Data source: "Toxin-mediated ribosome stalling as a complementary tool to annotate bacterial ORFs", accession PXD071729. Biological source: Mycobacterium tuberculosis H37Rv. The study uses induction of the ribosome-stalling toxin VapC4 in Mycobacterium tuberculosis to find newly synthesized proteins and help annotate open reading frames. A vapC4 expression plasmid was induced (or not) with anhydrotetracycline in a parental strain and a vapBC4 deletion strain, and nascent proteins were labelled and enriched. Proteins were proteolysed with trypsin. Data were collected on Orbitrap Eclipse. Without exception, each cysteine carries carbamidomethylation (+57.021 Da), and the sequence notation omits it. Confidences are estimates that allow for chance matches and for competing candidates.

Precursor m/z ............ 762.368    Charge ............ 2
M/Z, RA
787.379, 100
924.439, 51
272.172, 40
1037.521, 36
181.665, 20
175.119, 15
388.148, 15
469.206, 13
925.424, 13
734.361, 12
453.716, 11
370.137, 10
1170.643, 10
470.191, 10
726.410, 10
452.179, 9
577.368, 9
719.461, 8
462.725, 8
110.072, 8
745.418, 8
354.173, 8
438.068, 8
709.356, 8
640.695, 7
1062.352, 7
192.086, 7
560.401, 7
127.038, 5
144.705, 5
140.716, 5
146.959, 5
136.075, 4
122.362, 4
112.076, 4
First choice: NGDTVIHPASMEPR
Conf.: 90%
Modified residues: none; Molecular formula: C63H102N20O22S; Theoretical neutral mass: 1522.7198 Da; Protein match: Valine--tRNA ligase (valS, P9WFS9); Location: 387-400
Fragment assignments: [(175.12, "y1"), (272.17, "y2"), (787.38, "y7"), (924.44, "y8"), (462.73, "y8^2"), (1037.52, "y9"), (388.15, "b4"), (453.72, "y8-H2O^2"), (370.14, "b4-H2O"), (469.21, "b5-H2O"), (470.19, "b5-NH3"), (110.07, "imm H")]